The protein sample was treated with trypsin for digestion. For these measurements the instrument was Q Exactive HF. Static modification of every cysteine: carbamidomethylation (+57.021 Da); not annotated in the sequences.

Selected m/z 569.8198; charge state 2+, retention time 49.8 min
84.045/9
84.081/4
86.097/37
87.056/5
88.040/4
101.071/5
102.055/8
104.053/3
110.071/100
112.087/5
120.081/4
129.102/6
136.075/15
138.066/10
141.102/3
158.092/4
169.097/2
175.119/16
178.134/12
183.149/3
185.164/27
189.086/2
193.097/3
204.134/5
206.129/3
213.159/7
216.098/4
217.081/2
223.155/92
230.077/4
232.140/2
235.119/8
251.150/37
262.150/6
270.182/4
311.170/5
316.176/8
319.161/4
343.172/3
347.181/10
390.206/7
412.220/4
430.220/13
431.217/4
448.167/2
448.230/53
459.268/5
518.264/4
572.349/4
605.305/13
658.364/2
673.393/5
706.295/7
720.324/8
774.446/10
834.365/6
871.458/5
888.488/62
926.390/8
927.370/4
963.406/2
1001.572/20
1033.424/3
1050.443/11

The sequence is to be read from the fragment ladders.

The precursor at m/z 569.8198, charge 2+, has a neutral mass of 1137.625 Da.

Starting from water plus a proton (19.018), the y series reads from the C-terminus:
y1 175.119: +156.101 = R
y2 232.140: +57.021 = G
y4 459.268: +227.128 = a mass that would fit A + R, or L/I + N, or Q + V
y5 572.349: +113.081 = L/I
y6 673.393: +101.044 = T
y7 774.446: +101.053 = T
y8 888.488: +114.042 = N
y9 1001.572: +113.084 = L/I
What is left from the last y ion to MH+: 137.06 = H

These steps get as far as HLNTTL<227.128>GR, leaving the gaps open. Each L may be isoleucine.

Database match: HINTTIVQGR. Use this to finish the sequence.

VQ weighs 227.127, for the gap of 227.128.
Peptide mass: 1137.625 Da (calculated).

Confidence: 99%
Fragment matches: [(110.07, "imm(H)"), (223.16, "a2+"), (888.49, "y8+"), (448.23, "b4-H2O+"), (251.15, "b2+"), (86.10, "imm(L/I)"), (185.16, "int(IV-CO)"), (1001.57, "y9+"), (175.12, "y1+"), (774.45, "y7+"), (347.18, "b3-H2O+"), (84.05, "imm(Q-NH3)"), (213.16, "int(IV)"), (673.39, "y6+"), (871.46, "y8-NH3+"), (101.07, "imm(Q)"), (112.09, "imm(R-NH3)"), (459.27, "y4+"), (87.06, "imm(N)"), (572.35, "y5+"), (216.10, "int(NT)"), (158.09, "y1-NH3+"), (343.17, "y3-NH3+"), (232.14, "y2+")]